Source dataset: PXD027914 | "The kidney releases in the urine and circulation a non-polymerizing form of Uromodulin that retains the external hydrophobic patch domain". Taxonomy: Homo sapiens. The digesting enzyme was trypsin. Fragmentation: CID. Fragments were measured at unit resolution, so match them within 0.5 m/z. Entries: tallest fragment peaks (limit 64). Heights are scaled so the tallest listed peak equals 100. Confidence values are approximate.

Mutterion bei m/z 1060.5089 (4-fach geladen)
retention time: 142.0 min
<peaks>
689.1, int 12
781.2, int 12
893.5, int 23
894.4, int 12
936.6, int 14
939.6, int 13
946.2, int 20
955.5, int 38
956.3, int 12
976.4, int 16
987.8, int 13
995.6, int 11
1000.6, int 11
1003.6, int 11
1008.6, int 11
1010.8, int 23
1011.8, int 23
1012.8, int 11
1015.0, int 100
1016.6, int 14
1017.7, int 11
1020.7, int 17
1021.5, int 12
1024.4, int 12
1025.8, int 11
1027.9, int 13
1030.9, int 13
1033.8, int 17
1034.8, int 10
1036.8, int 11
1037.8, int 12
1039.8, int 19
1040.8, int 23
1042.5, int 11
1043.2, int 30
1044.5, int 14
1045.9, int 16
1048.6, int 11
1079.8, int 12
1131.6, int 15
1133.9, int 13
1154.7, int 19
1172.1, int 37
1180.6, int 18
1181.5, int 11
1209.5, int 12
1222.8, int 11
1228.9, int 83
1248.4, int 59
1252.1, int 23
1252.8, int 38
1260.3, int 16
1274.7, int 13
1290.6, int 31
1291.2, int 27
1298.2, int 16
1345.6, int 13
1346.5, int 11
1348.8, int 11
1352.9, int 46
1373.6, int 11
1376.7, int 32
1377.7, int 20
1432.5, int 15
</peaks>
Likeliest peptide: ALWDAGLNYGHGTGHGIGNFLC(cam)VHEWPVGFQSNNIAMAK (probable, 90%)
Formula: C191H276N54O53S2 | Calculated monoisotopic mass: 4238.0003 Da | Share of listed intensity explained: 16% | Taxon: Homo sapiens | Precursor neutral mass: 4238.006 Da | Order not fixed by the main ion series: A1-W3, D4-I17, G18-H24, E25-W26, P27-V28, G29-F30, Q31-K39
Matched peaks: 955.5 (b26+++); 1376.7 (y13); 1290.6 (y36+++); 1377.7 (y13 13C); 1180.6 (y11); 976.4 (y9); 1260.3 (y22++); 1044.5 (b10-NH3 or y18++); 1274.7 (b24++); 1181.5 (y11 13C)